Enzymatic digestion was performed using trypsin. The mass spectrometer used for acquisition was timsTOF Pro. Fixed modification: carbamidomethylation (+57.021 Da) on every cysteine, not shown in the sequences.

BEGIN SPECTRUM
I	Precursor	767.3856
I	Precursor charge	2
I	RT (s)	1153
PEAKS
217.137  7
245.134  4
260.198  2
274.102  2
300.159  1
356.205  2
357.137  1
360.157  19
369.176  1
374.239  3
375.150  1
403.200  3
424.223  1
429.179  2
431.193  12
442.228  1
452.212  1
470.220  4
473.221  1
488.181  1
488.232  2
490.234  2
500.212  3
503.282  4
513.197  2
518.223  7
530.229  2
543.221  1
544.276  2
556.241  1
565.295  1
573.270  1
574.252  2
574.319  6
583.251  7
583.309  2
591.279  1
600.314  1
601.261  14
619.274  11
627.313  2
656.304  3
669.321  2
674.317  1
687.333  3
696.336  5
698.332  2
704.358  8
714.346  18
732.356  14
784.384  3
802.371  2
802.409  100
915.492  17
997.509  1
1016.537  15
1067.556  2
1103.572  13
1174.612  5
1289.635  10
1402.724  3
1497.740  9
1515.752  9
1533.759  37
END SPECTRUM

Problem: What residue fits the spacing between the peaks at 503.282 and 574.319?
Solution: The gap equals 71.037 and corresponds to alanine (A), which has a residue mass of 71.037.

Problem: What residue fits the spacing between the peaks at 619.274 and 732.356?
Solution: The residue matching the gap of 113.082 is leucine or isoleucine (L/I), residue mass 113.084.

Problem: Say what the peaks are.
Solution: y2 = 260.198; y3 = 374.239; y4 = 503.282; y5 = 574.319; y7 = 802.409; y8 = 915.492; y9 = 1016.537; y10 = 1103.572; y11 = 1174.612; y12 = 1289.635; y13 = 1402.724; b2 = 245.134; b3 = 360.157; b4 = 431.193; b5 = 518.223; b6 = 619.274; b7 = 732.356; b5-H2O = 500.212; b6-H2O = 601.261; b7-H2O = 714.346; a2 = 217.137; a4 = 403.200; a5 = 490.234; a6 = 591.279; a7 = 704.358; precursor = 1533.759; int. DAS = 274.102; int. DAST = 375.150; int. PMAE = 429.179; int. PMAEN = 543.221; int. PMAENL = 656.304

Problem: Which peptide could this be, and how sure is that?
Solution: MLDASTLPMAENLK 0.99

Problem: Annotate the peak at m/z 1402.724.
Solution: m/z 1402.724 is labelled y13, which refers to the last 13 residues (LDASTLPMAENLK), charge 1+.

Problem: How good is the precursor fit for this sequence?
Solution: The theoretical value, m/z 767.3862, yields a relative error of -0.8 ppm.